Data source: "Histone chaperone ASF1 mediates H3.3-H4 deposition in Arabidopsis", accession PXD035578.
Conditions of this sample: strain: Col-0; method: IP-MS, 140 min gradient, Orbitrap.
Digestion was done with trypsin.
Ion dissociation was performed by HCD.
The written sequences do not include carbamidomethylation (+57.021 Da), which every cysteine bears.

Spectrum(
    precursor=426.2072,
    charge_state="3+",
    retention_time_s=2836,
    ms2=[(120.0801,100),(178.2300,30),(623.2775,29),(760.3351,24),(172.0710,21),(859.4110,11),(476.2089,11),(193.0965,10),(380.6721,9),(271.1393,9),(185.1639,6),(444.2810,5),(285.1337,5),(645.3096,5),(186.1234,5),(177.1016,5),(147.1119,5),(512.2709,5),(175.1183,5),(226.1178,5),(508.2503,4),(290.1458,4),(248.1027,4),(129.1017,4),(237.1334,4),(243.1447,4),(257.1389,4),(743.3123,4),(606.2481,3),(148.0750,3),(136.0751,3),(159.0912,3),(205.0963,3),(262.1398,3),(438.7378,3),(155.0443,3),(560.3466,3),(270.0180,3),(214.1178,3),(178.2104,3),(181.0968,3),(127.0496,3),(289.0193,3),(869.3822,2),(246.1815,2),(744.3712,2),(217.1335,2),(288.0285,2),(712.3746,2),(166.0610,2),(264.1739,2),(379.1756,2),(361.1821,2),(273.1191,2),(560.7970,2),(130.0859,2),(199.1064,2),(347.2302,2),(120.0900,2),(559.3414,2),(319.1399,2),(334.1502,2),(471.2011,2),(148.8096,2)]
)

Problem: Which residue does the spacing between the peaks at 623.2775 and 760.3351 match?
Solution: A difference of 137.0576 is observed; it matches histidine (H), residue mass 137.0589.

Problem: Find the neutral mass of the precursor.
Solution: 1275.600 Da, obtained as 3 × (m/z − 1.00728).

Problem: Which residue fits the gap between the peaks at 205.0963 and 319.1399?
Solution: A gap of 114.0436 fits asparagine (N), residue mass 114.0429.

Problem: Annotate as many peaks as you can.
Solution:
120.0801 immonium F
172.0710 int(GN)
177.1016 a2+
186.1234 int(NV-CO)
205.0963 b2+
214.1178 int(NV)
237.1334 int(VH)
257.1389 int(HF-CO)
271.1393 int(GNV)
273.1191 y2-NH3+
285.1337 int(HF)
290.1458 y2+
319.1399 b3+
380.6721 y6++
471.2011 int(HFGE)
476.2089 y4+
606.2481 y5-NH3+
623.2775 y5+
743.3123 y6-NH3+
760.3351 y6+
859.4110 y7+

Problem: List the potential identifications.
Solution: FGNVVHFGERD
Match confidence: 0.99

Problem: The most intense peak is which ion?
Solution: Ion: immonium F. m/z: 120.0801. Corresponds to the immonium ion of phenylalanine.

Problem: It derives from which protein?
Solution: Biotin carboxylase, chloroplastic (CAC2, O04983), residues 290 to 300; it is shared, with other genes numbering 4.